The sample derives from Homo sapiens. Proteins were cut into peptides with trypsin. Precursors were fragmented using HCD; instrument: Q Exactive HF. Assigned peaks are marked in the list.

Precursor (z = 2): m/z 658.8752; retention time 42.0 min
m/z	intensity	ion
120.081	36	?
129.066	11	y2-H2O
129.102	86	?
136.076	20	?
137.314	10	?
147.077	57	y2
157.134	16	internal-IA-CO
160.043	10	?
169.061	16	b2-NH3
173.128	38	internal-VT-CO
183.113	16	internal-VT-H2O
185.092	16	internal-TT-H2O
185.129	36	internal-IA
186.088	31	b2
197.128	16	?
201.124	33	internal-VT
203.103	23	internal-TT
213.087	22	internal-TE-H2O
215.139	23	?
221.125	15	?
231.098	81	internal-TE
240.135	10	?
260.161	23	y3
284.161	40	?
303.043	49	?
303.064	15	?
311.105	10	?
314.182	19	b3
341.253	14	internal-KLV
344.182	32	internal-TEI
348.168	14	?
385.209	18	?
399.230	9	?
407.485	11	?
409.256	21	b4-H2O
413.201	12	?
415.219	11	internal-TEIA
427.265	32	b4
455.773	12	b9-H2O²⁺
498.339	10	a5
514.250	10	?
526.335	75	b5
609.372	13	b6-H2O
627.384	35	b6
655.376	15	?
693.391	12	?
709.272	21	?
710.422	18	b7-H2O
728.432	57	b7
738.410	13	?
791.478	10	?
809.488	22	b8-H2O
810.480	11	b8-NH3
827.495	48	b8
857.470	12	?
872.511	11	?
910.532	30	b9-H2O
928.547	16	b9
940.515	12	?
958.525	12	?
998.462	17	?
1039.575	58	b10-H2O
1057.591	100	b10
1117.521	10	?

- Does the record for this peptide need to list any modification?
  No modification to report.

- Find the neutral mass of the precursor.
  1315.736 Da [(m/z − 1.00728) × 2].

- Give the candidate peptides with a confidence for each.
  GQKLVTTVTEIAG - 0.99

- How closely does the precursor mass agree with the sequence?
  Error in ppm: +0.8 (calculated m/z 658.8746).

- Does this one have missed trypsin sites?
  Count: 1. Location: after K3.

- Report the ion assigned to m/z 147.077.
  Assignment for m/z 147.077: y2, i.e. the last 2 residues (AG), charge 1+.

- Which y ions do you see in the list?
  y2 and y3.